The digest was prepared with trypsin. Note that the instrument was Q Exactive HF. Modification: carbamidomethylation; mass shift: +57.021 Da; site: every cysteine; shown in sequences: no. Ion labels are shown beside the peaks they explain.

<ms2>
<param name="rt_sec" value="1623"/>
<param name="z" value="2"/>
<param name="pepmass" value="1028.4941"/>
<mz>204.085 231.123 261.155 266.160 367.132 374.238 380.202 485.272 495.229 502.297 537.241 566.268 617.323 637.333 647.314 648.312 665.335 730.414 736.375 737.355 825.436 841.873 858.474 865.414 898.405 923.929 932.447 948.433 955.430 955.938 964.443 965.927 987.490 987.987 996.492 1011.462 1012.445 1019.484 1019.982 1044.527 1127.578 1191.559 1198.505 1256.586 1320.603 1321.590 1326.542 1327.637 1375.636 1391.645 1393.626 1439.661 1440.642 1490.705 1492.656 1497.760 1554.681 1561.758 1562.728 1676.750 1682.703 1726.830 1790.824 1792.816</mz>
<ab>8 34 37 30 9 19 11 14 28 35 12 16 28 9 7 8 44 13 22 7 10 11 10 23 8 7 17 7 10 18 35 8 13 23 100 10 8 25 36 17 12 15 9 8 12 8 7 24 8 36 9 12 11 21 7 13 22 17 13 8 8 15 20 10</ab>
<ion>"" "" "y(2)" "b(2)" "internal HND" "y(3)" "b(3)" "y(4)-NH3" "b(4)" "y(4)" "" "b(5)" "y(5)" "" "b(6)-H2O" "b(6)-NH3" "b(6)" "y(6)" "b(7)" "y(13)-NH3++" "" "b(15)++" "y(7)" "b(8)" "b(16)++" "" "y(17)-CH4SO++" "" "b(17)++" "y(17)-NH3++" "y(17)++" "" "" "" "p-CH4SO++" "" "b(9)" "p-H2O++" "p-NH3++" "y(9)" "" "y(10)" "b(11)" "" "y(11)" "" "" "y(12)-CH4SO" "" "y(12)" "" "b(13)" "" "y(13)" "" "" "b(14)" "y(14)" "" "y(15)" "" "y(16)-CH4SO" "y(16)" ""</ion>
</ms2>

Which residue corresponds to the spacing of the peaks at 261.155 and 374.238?
The residue matching the gap of 113.083 is leucine or isoleucine (L/I), residue mass 113.084.

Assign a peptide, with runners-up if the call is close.
KHNDAVAEM[+15.9949]GEQIDQLNK
Reliability: confident, 99%
Other candidates: none close